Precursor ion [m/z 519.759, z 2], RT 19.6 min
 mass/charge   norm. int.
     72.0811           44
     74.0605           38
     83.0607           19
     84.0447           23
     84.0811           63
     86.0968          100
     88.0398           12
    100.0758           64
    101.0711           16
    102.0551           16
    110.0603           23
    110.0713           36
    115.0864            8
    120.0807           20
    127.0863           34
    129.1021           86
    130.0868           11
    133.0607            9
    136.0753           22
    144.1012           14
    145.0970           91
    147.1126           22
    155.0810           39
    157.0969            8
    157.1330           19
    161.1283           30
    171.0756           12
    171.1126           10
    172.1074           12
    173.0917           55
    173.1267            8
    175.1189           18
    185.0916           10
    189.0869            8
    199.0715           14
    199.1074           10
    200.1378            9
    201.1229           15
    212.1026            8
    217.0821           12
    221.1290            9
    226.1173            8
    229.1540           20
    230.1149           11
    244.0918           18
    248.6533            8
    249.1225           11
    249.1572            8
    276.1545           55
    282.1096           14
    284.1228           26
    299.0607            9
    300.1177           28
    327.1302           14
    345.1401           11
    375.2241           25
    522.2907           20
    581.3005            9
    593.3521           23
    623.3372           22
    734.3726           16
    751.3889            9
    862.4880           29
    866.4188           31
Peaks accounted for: none
Sequence: not identified

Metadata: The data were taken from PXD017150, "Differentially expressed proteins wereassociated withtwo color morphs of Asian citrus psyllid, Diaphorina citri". The sample material stems from Diaphorina citri. The study compares protein profiles of blue and non-blue (gray and yellow) color morphs of the Asian citrus psyllid, which differ in flight capacity and in how efficiently they transmit the Huanglongbing-associated bacterium. It also asks how infection with that bacterium changes the abundance of immunity-related proteins in each morph. Whole psyllids cryoground, TCA/acetone precipitation, urea/TEAB resuspension, DTT reduction, MMTS alkylation, trypsin digestion, MCX SPE cleanup; LC-MS/MS on a Q Exactive. The peptides result from digestion with trypsin. Data acquired on Q Exactive.